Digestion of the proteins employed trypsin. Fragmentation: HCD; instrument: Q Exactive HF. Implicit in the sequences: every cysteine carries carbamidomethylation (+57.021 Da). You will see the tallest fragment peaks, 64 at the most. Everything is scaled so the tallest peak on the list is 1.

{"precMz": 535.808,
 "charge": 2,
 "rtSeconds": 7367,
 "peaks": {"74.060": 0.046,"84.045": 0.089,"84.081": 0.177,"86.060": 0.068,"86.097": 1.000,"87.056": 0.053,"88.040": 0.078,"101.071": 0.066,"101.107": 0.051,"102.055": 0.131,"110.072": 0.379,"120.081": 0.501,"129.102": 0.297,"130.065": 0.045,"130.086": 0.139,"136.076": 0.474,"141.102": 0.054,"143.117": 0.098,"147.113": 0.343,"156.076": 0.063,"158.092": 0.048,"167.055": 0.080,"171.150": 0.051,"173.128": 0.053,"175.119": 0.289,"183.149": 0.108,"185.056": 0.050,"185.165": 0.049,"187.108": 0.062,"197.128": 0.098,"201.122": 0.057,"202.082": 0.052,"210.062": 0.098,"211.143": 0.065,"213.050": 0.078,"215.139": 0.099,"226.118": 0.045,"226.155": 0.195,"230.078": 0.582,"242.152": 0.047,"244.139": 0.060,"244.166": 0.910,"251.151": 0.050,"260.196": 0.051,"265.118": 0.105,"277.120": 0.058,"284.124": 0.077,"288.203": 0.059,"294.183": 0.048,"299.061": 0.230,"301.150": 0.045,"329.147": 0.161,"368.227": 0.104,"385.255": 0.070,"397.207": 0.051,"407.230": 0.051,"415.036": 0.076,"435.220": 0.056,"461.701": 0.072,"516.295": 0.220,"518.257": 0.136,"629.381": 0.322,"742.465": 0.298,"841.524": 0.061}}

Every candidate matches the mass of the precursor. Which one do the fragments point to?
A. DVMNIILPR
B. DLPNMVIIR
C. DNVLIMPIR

C = DNVLIMPIR.

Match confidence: firm
Identified fragments:
| m/z | ion |
|---|---|
| 86.097 | imm L/I |
| 87.056 | imm N |
| 88.040 | a1 |
| 158.092 | y1-NH3 |
| 175.119 | y1 |
| 202.082 | a2 |
| 213.050 | b2-NH3 |
| 230.078 | b2 |
| 288.203 | y2 |
| 301.150 | a3 |
| 329.147 | b3 |
| 368.227 | y3-NH3 |
| 385.255 | y3 |
| 516.295 | y4 |
| 629.381 | y5 |
| 742.465 | y6 |